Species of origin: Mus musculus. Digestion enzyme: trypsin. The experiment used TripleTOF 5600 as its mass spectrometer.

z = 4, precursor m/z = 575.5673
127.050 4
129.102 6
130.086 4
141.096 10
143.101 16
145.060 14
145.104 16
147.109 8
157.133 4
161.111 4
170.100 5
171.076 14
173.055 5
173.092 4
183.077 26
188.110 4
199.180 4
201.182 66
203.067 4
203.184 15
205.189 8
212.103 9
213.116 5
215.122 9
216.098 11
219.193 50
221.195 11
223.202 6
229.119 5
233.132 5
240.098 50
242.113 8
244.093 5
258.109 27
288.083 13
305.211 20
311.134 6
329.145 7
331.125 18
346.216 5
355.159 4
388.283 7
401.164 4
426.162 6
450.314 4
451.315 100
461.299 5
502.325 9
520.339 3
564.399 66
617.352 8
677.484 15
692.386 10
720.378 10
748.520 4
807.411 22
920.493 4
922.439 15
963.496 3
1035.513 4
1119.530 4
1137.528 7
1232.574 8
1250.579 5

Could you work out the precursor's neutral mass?
By the relation M = (m/z − 1.00728) × 4, M is 2298.240 Da.

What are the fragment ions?
451.315	y1
564.399	y2
677.484	y3
748.520	y4
258.109	b3
329.145	b4
963.496	b7
1250.579	b10
183.077	b2-H2O
240.098	b3-H2O
311.134	b4-H2O
426.162	b5-H2O
1232.574	b10-H2O
173.092	a2
216.098	internal-SGA
244.093	internal-GAD
288.083	internal-GDD
331.125	internal-SGAD
401.164	internal-GDDL
692.386	internal-DSK[iTRAQ8plex]G
720.378	internal-K[iTRAQ8plex]GDD
305.211	cleaved tag

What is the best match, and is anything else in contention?
[Acetyl]-ASGADSK[iTRAQ8plex]GDDLSTAILK[iTRAQ8plex]
Probability correct: 99%
Runners-up: none close

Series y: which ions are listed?
y1, y2, y3 and y4.